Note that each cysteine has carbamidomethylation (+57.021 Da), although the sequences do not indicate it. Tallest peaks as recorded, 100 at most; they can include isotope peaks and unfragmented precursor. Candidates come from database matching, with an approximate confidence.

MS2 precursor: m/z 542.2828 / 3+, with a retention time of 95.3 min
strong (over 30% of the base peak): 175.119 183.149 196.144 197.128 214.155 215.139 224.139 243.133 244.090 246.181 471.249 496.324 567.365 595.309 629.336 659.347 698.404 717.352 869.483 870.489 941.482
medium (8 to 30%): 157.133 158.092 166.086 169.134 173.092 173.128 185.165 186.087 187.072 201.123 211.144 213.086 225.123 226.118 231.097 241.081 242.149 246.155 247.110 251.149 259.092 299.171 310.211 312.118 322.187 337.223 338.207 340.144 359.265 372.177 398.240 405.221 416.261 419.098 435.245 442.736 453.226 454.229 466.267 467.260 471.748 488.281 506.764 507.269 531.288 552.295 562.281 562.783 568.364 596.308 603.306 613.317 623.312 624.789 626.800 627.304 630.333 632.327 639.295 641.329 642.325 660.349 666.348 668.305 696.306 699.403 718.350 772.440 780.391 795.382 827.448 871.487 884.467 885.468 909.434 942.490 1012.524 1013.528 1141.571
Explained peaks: 246.181 y2+ +VK, 359.265 y3+ +L, 496.324 y4+ +H, 567.365 y5+ +A, 698.404 y6+ +M, 827.448 y7+ +E, 884.467 y8+ +G, 442.736 y8++, 941.482 y9+ +G, 471.249 y9++, 1012.524 y10+ +A, 506.764 y10++, 1141.571 y11+ +E, 242.149 b2+ +QL, 613.317 b5+ +IEE, 405.221 y7-H2O++, 562.281 y11-H2O++, 626.800 y12-H2O++, 224.139 b2-H2O+, 225.123 b2-NH3+, 337.223 b3-H2O+, 338.207 b3-NH3+, 466.267 b4-H2O+, 595.309 b5-H2O+, 666.348 b6-H2O+, 780.391 b8-H2O+, 909.434 b9-H2O+, 624.789 b12-H2O++, 214.155 a2+, 244.090 int(GGE), 322.187 int(AHL), 340.144 int(MAH), 372.177 int(IEE), 453.226 int(MAHL), 471.748 y9++ isotope, 507.269 y10++ isotope, 562.783 y11-H2O++ isotope, 568.364 y5+ isotope, 596.308 b5-H2O+ isotope, 627.304 y12-H2O++ isotope, 699.403 y6+ isotope, 885.468 y8+ isotope, 942.490 y9+ isotope, 1013.528 y10+ isotope
Potential peptides:
  QLIEEAGGEMAHLVK: firm, 99%
Modified residues: none | Chemical formula: C70H117N19O23S | Bond coverage: 11 of 14 | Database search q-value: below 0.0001 | Organism: Ruegeria pomeroyi
Looks chimeric with: QGIVDQIPIQDIQR (3+), giving 175.119 y1+, 186.087 b2+, 299.171 b3+, 398.240 b4+, 416.261 y3+, 531.288 y4+, 641.329 b6+, 659.347 y5+, 869.483 y7+

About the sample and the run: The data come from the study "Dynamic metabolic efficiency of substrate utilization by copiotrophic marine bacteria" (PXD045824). The study's record names Alteromonas macleodii and Ruegeria pomeroyi DSS-3. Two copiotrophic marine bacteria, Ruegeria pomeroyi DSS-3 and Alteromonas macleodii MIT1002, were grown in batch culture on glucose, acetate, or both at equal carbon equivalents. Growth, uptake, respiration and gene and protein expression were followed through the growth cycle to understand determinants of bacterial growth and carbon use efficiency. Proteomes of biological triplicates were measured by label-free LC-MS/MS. Sample conditions: strain: DSS-3; material: cells; medium: acetate. Peptides were generated by digestion with trypsin. The instrument was Orbitrap Fusion.